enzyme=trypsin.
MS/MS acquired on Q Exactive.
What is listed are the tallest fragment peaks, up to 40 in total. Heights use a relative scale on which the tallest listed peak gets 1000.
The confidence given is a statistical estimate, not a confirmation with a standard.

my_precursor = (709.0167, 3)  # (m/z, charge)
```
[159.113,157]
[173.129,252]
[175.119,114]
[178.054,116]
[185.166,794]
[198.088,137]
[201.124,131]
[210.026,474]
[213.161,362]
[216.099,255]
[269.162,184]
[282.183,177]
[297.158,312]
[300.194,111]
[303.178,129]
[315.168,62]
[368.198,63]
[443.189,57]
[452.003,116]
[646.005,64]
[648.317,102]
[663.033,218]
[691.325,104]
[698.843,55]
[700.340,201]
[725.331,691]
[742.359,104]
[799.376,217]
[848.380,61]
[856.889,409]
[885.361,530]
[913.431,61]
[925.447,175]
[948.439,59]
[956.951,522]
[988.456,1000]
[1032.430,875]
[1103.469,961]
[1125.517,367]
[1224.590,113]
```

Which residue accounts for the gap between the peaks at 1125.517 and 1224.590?
The spacing of 99.073 matches valine (V), whose residue mass is 99.068.

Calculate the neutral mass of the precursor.
The value is 2124.028 Da, the product of (m/z − 1.00728) and 3.

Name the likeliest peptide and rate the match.
VLSIDNSTAVHPAEMQEQR
Confidence: 99%

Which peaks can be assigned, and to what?
int(LS-CO) = 173.13; y1 = 175.12; a2 = 185.17; int(LS) = 201.12; b2 = 213.16; b3-H2O = 282.18; b3 = 300.19; y2 = 303.18; y11++ = 648.32; y5 = 691.33; y12++ = 698.84; y13++ = 742.36; y14++ = 799.38; y15-NH3++ = 848.38; y15++ = 856.89; y16++ = 913.43; y17-NH3++ = 948.44; y17++ = 956.95; y8 = 988.46; y9 = 1125.52; y10 = 1224.59

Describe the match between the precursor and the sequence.
theoretical_mz=709.0163; error=+0.6 ppm.

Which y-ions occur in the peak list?
y1, y2, y5, y8, y9, y10, y11, y12, y13, y14, y15, y16 and y17.

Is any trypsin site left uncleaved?
Missed sites: 0.